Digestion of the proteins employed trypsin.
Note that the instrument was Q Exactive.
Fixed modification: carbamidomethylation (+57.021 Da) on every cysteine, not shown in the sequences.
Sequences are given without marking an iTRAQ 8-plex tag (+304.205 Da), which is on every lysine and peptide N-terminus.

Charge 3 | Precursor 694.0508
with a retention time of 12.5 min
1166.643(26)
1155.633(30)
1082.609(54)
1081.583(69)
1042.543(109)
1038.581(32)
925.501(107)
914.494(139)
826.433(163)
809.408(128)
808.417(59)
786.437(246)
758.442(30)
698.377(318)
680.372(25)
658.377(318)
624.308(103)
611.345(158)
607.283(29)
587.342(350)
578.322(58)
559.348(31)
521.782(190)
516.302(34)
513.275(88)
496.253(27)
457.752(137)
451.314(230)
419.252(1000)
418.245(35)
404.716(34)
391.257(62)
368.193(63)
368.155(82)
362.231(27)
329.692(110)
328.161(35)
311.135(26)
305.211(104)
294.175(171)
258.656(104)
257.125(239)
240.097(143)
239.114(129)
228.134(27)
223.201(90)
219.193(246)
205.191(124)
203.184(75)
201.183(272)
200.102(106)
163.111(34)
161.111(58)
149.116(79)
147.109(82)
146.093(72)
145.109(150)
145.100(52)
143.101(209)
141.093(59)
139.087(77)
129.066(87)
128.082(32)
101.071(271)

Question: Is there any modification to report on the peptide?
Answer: No, none to report.

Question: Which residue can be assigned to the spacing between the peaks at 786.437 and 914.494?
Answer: The gap is 128.057, which matches glutamine (Q), residue mass 128.059.

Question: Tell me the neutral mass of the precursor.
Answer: 2079.131 Da, calculated as (m/z − 1.00728) × 3.

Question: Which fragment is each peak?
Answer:
101.071: immonium Q
200.102: int AQ
228.134: int VQ
257.125: int QQ
305.211: whole tag
328.161: int AQQ
391.257: a1
404.716: y4-H2O²⁺
419.252: b1
451.314: y1
516.302: b2
559.348: a3
587.342: b3
611.345: y2
624.308: int PAAQQQ
658.377: b4
680.372: y3-H2O
698.377: y3
758.442: a5
786.437: b5
808.417: y4-H2O
809.408: y4-NH3
826.433: y4
914.494: b6
925.501: y5
1038.581: y6
1042.543: b7
1155.633: b8
1166.643: y7

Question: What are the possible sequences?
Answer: NPAAQQQLVQSCK (confidence 0.99)

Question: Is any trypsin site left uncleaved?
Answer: There are none.